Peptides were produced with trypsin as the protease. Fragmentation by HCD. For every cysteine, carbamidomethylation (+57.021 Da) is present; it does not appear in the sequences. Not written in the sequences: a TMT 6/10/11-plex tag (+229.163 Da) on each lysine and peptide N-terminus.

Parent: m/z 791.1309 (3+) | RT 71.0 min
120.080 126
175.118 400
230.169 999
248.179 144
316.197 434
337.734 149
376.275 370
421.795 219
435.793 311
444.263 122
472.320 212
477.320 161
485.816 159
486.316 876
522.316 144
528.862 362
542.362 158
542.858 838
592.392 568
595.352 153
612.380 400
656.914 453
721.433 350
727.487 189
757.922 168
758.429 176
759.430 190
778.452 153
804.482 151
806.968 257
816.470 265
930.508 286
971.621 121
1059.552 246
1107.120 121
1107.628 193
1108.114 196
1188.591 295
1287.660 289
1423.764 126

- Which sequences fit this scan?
  SKPVTIVEENGFPVLQR, 99%

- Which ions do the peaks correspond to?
  intact tag 230.169, b5^2 486.316, b6^2 542.858, b7^2 592.392, b8^2 656.914, y1 175.118, y5 612.380, b9^2 721.433, b4^2 435.793, y10 1188.591, y11 1287.660, y8 930.508, y7 816.470, b11^2 806.968, y9 1059.552, b10^2 778.452, y5-NH3 595.352, b2^2 337.734, F immonium 120.080, b5 971.621

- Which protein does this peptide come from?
  Inner centromere protein (Incenp, Q9WU62, Mus musculus), residues 103 to 119.

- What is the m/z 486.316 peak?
  m/z 486.316 is assigned as b5^2, that is, the first 5 residues (SKPVT), charge 2+.

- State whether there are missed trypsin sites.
  None present.

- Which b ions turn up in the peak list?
  b2, b4, b5, b6, b7, b8, b9, b10 and b11.